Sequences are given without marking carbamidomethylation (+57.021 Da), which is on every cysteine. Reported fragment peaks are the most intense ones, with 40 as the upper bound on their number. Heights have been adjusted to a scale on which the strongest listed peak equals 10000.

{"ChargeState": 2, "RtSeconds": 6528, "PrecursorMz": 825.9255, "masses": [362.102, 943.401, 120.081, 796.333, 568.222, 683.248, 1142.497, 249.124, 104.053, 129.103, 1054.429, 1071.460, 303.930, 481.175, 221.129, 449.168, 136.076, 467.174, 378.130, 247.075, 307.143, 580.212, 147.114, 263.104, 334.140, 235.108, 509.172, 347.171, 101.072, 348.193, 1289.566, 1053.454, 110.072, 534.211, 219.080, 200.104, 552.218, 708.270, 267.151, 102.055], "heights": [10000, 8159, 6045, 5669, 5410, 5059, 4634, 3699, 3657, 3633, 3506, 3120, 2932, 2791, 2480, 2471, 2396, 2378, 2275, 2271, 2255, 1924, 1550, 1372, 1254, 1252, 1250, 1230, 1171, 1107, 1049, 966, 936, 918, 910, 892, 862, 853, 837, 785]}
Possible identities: {"TFVIDYYFEVVQK": 0.90}
Mods: none
Precursor mass error: +1.4 ppm
Matched intensity: 22%
Cleavages seen: 3 of 12
Protein: Copine-3 (Cpne3, Q8BT60)
Order not shown by the fragments: T1-F2, I4-Q12
Interpreted peaks: 120.08 immonium F | 249.12 b2 | 129.10 y1-H2O | 221.13 a2 | 136.08 immonium Y | 147.11 y1 | 101.07 immonium Q | 348.19 b3 | 102.06 immonium E

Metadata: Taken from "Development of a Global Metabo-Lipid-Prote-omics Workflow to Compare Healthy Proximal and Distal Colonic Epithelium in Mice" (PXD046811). The sample was obtained from Mus musculus. Sample details: genotype: wild type; health: healthy. Protease used: trypsin. Instrument and fragmentation method: Q Exactive HF-X, HCD.